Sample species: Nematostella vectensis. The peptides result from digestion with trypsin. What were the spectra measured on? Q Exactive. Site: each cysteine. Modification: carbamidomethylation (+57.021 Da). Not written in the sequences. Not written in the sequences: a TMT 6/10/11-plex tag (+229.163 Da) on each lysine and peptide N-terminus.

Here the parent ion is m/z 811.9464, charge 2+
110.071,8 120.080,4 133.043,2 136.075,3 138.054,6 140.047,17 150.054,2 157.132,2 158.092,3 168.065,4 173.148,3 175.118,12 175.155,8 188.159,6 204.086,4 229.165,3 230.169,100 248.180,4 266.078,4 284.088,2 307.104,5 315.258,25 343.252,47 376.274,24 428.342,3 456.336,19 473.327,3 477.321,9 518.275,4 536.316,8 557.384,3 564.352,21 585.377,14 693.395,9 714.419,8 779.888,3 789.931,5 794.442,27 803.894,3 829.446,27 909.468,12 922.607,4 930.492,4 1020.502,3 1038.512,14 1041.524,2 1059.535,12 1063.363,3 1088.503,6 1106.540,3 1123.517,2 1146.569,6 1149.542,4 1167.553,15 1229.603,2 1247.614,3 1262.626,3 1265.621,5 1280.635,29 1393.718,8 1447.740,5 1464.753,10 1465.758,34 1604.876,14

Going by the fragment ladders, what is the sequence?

The neutral mass calculated from the precursor m/z 811.9464 and charge 2+ is 1621.878 Da.

y-ion series, C-terminus onward, starting at 19.018 (water plus a proton):
y1 376.274: +357.256 = K(+229.16)
y2 477.321: +101.047 = T
y3 564.352: +87.031 = S
y4 693.395: +129.043 = E
y5 794.442: +101.047 = T
y6 909.468: +115.026 = D
y7 1038.512: +129.044 = E
y8 1167.553: +129.041 = E
y9 1280.635: +113.082 = L/I
Step from the final y ion to the whole peptide (MH+): 342.25 = L/I with the terminal +229.16

b series, N-terminal residue first, counted from a proton (1.007):
b1 343.252: +342.245 = L/I with the terminal +229.16
b2 456.336: +113.084 = L/I
b3 585.377: +129.041 = E
b4 714.419: +129.042 = E
b5 829.446: +115.027 = D
b6 930.492: +101.046 = T
b7 1059.535: +129.043 = E
b8 1146.569: +87.034 = S
b9 1247.614: +101.045 = T
MH+ less water exceeds the last b ion by 357.26, corresponding to K(+229.16)

The sequence assigned to this spectrum is IIEEDTESTK, and its computed mass is 1621.882 Da. Note that the steps do not separate L from I.

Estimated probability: 99%
Labelled peaks: 376.274 y_1+ | 477.321 y_2+ | 564.352 y_3+ | 693.395 y_4+ | 794.442 y_5+ | 909.468 y_6+ | 1038.512 y_7+ | 1167.553 y_8+ | 1280.635 y_9+ | 343.252 b_1+ | 456.336 b_2+ | 585.377 b_3+ | 714.419 b_4+ | 829.446 b_5+ | 930.492 b_6+ | 1059.535 b_7+ | 1146.569 b_8+ | 1247.614 b_9+ | 1020.502 y_7-H2O+ | 1149.542 y_8-H2O+ | 1262.626 y_9-H2O+ | 1041.524 b_7-H2O+ | 1229.603 b_9-H2O+ | 315.258 a_1+ | 428.342 a_2+ | 557.384 a_3+ | 230.169 cleaved tag